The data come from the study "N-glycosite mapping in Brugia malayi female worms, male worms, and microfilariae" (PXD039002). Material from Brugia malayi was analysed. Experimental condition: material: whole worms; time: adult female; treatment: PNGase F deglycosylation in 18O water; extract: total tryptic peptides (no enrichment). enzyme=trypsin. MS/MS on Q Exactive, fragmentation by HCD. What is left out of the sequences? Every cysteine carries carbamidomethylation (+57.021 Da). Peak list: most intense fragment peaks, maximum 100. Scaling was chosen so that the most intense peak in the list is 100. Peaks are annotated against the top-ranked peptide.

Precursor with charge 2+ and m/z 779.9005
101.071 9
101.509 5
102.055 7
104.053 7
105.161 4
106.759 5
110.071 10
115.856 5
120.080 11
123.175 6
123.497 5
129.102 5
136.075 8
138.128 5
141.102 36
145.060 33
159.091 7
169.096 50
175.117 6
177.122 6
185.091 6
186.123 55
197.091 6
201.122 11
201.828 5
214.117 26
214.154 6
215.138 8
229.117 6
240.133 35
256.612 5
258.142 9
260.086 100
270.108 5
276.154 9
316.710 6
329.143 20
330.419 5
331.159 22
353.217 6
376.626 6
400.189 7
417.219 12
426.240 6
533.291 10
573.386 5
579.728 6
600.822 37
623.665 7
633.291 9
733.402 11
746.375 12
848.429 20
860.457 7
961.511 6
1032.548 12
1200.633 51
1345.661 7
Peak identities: 276.154 (y2 +EK) | 533.291 (y5 +SGL) | 733.402 (y7 +SL) | 848.429 (y8 +D) | 961.511 (y9 +L) | 1032.548 (y10 +A) | 1200.633 (y12 +PA) | 600.822 (y12++) | 145.060 (b2 +SG) | 260.086 (b3 +D) | 129.102 (y1-H2O) | 258.142 (y2-H2O) | 240.133 (internal PAA) | 353.217 (internal PAAL) | 102.055 (imm. E)
Top hit: SGDVPAALDSLSGLEK
Probability correct: 99%
PTMs: none | Calculated mass: 1557.7886 Da | Matched intensity: 43% | Backbone bonds with an ion: 9 of 15 | Protein match: BMA-RPN-5 (bma-rpn-5, A0A0H5S2V0) | Location: 61-76 | Taxon: Brugia malayi | Precursor neutral mass: 1557.786 Da | Residues the ladder does not order: S1-G2, P5-A6, S10-L11, S12-L14, E15-K16